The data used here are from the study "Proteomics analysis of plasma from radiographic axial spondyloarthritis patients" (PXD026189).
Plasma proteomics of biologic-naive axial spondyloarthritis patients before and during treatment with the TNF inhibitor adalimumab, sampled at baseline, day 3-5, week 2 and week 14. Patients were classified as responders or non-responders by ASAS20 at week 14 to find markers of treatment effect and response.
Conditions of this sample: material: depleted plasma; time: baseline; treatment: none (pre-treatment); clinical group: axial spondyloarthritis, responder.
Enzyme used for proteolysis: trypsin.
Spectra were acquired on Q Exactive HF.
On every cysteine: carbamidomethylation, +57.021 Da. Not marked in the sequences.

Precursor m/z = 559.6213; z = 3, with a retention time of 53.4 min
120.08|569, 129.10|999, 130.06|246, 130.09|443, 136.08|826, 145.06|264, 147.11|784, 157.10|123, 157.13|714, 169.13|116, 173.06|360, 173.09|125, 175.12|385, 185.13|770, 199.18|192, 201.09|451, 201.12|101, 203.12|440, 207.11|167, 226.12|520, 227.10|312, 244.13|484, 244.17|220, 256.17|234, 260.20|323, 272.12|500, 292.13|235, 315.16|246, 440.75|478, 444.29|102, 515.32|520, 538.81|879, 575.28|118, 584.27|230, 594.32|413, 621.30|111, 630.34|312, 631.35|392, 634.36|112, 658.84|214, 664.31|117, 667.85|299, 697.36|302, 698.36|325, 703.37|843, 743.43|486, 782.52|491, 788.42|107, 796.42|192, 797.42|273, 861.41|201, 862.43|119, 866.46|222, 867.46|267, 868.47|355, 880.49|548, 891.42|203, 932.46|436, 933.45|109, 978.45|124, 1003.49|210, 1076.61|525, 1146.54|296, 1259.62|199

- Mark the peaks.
  129.10 y1-18 | 130.09 y1-17 | 145.06 a2 | 147.11 y1 | 173.06 b2 | 244.13 a3 | 260.20 y2 | 272.12 b3 | 440.75 y8^2 | 515.32 y5 | 538.81 y10^2 | 594.32 y11-18^2 | 630.34 y6 | 658.84 y12-18^2 | 667.85 y12^2 | 703.37 y13^2 | 743.43 y7 | 880.49 y8 | 1076.61 y10

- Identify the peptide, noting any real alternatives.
  #1 N[Deamidated]GVAQ[Deamidated]EPVHLDSPAIK (prob. 0.98)

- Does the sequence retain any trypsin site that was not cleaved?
  No site was missed.

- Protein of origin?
  Alpha-1B-glycoprotein (A1BG, P04217), residues 63 to 78.

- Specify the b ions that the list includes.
  b2 and b3.

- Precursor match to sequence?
  Against the calculated m/z of 559.6212, the error is +0.2 ppm.